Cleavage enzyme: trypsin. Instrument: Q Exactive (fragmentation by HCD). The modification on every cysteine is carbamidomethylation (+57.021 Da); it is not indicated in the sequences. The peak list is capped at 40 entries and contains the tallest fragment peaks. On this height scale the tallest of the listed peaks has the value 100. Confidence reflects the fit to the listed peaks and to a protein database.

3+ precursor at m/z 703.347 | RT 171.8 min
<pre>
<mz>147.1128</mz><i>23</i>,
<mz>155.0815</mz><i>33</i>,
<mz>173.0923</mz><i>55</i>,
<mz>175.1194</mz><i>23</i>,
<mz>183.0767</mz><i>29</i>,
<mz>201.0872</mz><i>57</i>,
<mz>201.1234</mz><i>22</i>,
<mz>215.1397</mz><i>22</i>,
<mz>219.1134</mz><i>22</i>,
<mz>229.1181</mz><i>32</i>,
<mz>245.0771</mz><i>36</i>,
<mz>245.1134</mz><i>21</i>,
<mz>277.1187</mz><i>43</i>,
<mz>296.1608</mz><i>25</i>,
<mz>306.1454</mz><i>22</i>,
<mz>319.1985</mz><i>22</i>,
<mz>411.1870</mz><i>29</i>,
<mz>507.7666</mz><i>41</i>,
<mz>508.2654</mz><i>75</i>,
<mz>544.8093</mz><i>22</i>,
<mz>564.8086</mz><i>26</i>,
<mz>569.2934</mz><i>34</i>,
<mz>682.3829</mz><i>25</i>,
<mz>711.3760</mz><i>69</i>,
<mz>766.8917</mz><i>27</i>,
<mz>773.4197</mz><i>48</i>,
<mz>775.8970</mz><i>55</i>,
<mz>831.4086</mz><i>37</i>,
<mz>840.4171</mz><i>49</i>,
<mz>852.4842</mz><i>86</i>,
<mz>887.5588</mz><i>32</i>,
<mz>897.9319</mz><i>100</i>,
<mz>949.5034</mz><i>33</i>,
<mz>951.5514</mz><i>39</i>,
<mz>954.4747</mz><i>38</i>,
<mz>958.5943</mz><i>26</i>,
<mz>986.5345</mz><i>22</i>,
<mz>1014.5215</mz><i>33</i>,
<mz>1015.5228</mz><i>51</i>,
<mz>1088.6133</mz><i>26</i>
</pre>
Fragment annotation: 147.1128: y1 +K, 319.1985: y3 +TA, 569.2934: y5 +SY, 682.3829: y6 +I, 852.4842: y8 +GI, 951.5514: y9 +V, 1088.6133: y10 +H, 544.8093: y10^2, 711.3760: y13^2 +GFE, 775.8970: y14^2 +E, 840.4171: y15^2 +E, 897.9319: y16^2 +D, 954.4747: y17^2 +L, 201.0872: b2 +EA, 201.1234: y2-NH3, 766.8917: y14-H2O^2, 831.4086: y15-H2O^2, 183.0767: b2-H2O, 296.1608: b3-H2O, 411.1870: b4-H2O, 173.0923: a2, 229.1181: internal LD, 245.0771: internal DE, 277.1187: internal FE
Candidate: EALDEEGFEHVGIISYTAK [confident]
Modifications: none; Molecular formula: C94H142N22O33; Monoisotopic mass: 2107.0110 Da; Share of listed intensity explained: 65%; Bonds covered: 12 of 18; Observed mass: 2107.019 Da